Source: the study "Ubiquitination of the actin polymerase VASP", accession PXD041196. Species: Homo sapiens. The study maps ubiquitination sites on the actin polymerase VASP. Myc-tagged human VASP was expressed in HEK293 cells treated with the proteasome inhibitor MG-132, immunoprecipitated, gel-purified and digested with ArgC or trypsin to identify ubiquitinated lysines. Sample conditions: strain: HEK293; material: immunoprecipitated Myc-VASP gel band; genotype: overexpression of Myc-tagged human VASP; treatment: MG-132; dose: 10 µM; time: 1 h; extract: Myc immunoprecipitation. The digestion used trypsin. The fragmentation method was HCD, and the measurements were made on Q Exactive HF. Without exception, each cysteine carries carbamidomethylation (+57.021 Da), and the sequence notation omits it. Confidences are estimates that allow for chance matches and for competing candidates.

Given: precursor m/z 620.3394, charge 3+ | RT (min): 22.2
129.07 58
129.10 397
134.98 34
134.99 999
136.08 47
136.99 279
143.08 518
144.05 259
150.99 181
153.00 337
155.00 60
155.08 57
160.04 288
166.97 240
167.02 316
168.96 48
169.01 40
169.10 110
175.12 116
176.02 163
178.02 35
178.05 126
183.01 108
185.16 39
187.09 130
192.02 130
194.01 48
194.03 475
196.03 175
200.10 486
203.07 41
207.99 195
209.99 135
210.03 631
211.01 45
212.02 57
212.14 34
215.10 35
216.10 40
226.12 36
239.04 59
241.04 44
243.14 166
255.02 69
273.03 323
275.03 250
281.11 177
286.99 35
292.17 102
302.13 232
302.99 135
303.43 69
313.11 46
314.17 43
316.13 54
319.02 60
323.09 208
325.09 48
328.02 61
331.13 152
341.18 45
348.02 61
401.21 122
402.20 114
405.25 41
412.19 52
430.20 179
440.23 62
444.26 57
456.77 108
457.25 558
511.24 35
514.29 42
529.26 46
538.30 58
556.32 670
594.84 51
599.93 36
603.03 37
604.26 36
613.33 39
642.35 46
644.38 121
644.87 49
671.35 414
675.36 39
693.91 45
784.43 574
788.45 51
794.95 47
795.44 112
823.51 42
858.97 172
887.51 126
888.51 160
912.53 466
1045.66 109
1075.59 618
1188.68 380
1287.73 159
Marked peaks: 175.12 [y1+] | 457.25 [y4+] | 556.32 [y5+] | 671.35 [y6+] | 912.53 [y8+] | 456.77 [y8++] | 538.30 [y9++] | 1287.73 [y11+] | 644.38 [y11++] | 693.91 [y12++] | 794.95 [y14++] | 858.97 [y16++] | 143.08 [b2+] | 200.10 [b3+] | 784.43 [b9+] | 1075.59 [b11+] | 1188.68 [b12+] | 594.84 [b12++] | 440.23 [y4-NH3+] | 216.10 [GAS internal] | 302.13 [SDV internal] | 314.17 [DVV internal] | 331.13 [GASD internal] | 401.21 [SDVV internal] | 405.25 [LYK internal] | 136.08 [imm Y]
Top hit: AAGASDVVLYKIDVPANR (prob. 99%)
Calculated monoisotopic mass: 1857.9949 Da | Mass error: +0.8 ppm | Matched intensity: 39% | Cleavages seen: 12 of 17 | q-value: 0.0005 | Protein match: Phenylalanine--tRNA ligase beta subunit (FARSB, Q9NSD9) | Protein positions: 54-71